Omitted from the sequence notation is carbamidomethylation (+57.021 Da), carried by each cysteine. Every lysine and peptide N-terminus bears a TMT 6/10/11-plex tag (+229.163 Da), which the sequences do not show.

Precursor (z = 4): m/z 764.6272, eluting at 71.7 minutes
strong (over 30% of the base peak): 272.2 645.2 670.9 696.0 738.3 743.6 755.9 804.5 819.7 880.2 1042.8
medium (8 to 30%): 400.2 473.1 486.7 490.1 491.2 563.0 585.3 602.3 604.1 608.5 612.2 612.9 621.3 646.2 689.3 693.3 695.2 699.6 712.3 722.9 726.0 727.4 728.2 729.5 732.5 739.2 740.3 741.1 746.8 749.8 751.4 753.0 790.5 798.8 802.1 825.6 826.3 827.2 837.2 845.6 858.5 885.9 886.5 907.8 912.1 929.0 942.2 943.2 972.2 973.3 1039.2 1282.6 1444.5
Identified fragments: 272.2 [y2 +PR], 400.2 [y3 +Q], 563.0 [y4 +Y], 726.0 [y5 +Y], 827.2 [y6 +T], 942.2 [y7 +D], 608.5 [y9²⁺ +SW], 695.2 [y11²⁺ +SS], 858.5 [y15²⁺], 907.8 [y16²⁺ +V], 943.2 [y17²⁺ +A], 1042.8 [y19²⁺ +PT], 645.2 [b5], 972.2 [b8 +PET], 670.9 [b12²⁺], 790.5 [b15²⁺ +PAA], 646.2 [b5 13C], 973.3 [b8 13C]
What it could be:
1. AASSVPETPTAVPAASSSSWDTYYQPR | 99%
Modifications: only the fixed ones
Elemental formula: C132[13C]4H204N33[15N]O46
Calculated mass: 3054.4773 Da
Mass error: +0.8 ppm
Intensity explained: 37%
Backbone bonds with an ion: 14 of 26
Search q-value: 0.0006
Source protein: Phosphatidylserine lipase ABHD16A (Abhd16a, Q9Z1Q2)
Protein positions: 25-51
Observed mass: 3054.480 Da
Order taken from the database: A1-V5, P6-T8, P9-T10, P13-A15, S19-W20, P26-R27

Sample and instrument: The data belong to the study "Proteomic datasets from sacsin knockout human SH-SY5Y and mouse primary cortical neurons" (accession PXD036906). The sample was prepared from Mus musculus. The sample was digested using trypsin. Which fragmentation method? CID. Fragments were measured at unit resolution, so match them within 0.5 m/z.